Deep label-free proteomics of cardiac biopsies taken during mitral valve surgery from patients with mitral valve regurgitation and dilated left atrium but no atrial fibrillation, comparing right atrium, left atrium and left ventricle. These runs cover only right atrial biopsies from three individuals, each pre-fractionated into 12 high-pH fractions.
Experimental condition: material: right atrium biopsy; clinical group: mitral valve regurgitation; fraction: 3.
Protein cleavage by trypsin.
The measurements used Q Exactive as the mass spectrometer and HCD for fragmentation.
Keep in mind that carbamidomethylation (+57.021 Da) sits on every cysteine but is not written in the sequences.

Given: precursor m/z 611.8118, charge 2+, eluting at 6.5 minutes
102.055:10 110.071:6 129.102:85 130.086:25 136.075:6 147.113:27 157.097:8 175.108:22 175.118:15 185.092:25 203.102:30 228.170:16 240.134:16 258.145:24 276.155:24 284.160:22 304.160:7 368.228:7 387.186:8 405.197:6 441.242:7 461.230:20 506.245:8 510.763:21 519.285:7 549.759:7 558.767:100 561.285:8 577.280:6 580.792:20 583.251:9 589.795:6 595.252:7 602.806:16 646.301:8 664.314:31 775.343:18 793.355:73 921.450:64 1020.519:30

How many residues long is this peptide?
It has 11 residues.

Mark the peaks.
147.113: y1
276.155: y2
405.197: y3
506.245: y4
577.280: y5
664.314: y6
793.355: y7
921.450: y8
461.230: y8 2+
1020.519: y9
510.763: y9 2+
561.285: y10 2+
203.102: b2
129.102: y1-H2O
130.086: y1-NH3
258.145: y2-H2O
387.186: y3-H2O
646.301: y6-H2O
775.343: y7-H2O
185.092: b2-H2O
284.160: b3-H2O
175.108: a2
602.806: precursor-H2O 2+
228.170: int(VK)
102.055: imm(E)

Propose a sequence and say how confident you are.
TTVKESATEEK [0.99]